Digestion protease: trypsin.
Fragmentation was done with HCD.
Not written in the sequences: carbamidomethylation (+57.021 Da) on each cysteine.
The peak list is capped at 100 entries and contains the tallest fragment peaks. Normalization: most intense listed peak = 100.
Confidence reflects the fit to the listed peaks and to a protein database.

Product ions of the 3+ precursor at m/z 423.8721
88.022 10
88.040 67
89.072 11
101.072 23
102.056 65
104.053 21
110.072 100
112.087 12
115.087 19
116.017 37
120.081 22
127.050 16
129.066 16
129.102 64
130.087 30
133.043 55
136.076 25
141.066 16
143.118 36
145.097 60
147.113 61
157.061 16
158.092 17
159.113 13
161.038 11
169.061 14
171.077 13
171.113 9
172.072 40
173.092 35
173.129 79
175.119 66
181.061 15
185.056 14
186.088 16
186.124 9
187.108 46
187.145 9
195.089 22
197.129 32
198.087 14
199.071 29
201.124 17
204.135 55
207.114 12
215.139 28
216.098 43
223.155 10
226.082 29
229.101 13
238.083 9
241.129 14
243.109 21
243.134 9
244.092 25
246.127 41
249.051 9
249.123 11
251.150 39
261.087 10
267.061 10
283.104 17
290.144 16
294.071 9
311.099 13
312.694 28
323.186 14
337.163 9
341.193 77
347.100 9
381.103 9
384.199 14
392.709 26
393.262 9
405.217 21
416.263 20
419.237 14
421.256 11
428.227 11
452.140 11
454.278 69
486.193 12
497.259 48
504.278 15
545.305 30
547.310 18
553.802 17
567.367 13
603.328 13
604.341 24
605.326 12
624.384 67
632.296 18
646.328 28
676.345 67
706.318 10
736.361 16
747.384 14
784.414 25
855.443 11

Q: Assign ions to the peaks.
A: 147.113 -> y(1) +K | 204.135 -> y(2) +G | 341.193 -> y(3) +H | 454.278 -> y(4) +L | 567.367 -> y(5) +I | 624.384 -> y(6) +G | 312.694 -> y(6)++ | 784.414 -> y(7) +C | 392.709 -> y(7)++ | 855.443 -> y(8) +A | 428.227 -> y(8)++ | 244.092 -> b(2) +NE | 486.193 -> b(5) +GNA | 129.102 -> y(1)-H2O | 130.087 -> y(1)-NH3 | 186.124 -> y(2)-H2O | 187.108 -> y(2)-NH3 | 384.199 -> y(7)-NH3++ | 226.082 -> b(2)-H2O | 283.104 -> b(3)-H2O | 216.098 -> a(2) | 243.109 -> internal GNA | 421.256 -> internal GILH | 102.056 -> imm E | 110.072 -> imm H | 133.043 -> imm C(cam)

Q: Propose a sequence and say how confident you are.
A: NEGNACGILHGK, 0.99